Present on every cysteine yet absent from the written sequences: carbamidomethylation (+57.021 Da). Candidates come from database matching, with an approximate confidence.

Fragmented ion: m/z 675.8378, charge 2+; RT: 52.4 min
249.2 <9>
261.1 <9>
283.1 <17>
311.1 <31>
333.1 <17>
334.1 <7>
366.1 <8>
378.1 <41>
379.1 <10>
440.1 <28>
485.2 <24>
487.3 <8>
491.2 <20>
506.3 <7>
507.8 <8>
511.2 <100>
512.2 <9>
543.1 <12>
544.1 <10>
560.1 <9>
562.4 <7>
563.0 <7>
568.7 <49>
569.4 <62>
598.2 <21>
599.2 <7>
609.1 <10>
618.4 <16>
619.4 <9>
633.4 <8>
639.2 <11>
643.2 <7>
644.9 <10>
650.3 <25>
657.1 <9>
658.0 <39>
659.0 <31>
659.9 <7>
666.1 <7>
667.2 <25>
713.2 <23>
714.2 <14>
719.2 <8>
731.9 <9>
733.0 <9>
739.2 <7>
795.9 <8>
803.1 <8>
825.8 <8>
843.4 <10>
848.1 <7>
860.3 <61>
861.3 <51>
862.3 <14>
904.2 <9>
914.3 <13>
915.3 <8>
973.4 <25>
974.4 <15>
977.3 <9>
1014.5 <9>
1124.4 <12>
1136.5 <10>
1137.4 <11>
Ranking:
#1 DVYIFDLSHNK (almost certain, 99%)
Molecular formula: C62H91N15O19
Calculated mass: 1349.6616 Da
Matched intensity: 31%
Stretches of unproven order: S8-H9, N10-K11
Fragment ions:
y2+: 261.1
b3+: 378.1
b3+ isotope: 379.1
y4+: 485.2
y8++: 487.3
b4+: 491.2
y9++: 568.7
y5+: 598.2
y5+ isotope: 599.2
y10++: 618.4
y6+: 713.2
y7+: 860.3
y8+: 973.4
y8+ isotope: 974.4
y9+: 1136.5

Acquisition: Proteins were proteolysed with trypsin. Fragmentation by CID. MS2 resolution: low (0.5 m/z tolerance).